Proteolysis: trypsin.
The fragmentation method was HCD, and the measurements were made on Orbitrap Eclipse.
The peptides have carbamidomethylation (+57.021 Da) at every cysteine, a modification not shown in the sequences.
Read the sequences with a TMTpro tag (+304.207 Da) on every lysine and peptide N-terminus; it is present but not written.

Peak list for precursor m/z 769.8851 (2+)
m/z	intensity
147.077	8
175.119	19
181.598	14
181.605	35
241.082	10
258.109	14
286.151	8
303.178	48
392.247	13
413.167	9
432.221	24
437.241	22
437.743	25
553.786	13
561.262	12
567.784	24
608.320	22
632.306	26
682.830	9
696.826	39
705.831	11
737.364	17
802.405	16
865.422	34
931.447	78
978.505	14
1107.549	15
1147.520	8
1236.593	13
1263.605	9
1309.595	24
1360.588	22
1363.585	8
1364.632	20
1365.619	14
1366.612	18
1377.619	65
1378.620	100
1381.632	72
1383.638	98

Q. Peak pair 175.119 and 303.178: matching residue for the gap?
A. Gap: 128.059 | Match: glutamine (Q) | Residue mass: 128.059

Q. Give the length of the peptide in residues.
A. Number of residues: 10.

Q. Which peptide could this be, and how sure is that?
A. STDEQLEEQR
Match confidence: confident, 99%

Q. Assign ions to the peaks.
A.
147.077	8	unknown
175.119	19	y1
181.598	14	unknown
181.605	35	unknown
241.082	10	unknown
258.109	14	unknown
286.151	8	y2-NH3
303.178	48	y2
392.247	13	b1
413.167	9	unknown
432.221	24	y3
437.241	22	unknown
437.743	25	unknown
553.786	13	unknown
561.262	12	y4
567.784	24	unknown
608.320	22	b3
632.306	26	unknown
682.830	9	unknown
696.826	39	unknown
705.831	11	unknown
737.364	17	b4
802.405	16	y6
865.422	34	b5
931.447	78	y7
978.505	14	b6
1107.549	15	b7
1147.520	8	y9
1236.593	13	b8
1263.605	9	unknown
1309.595	24	unknown
1360.588	22	unknown
1363.585	8	unknown
1364.632	20	unknown
1365.619	14	unknown
1366.612	18	unknown
1377.619	65	unknown
1378.620	100	unknown
1381.632	72	unknown
1383.638	98	unknown

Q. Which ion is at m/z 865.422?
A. The identity of the m/z 865.422 peak is b5: the first 5 residues (STDEQ), charge 1+.

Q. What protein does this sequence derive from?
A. Potassium channel tetramerisation domain containing 17 (Kctd17, E0CYQ0), residues 205 to 214.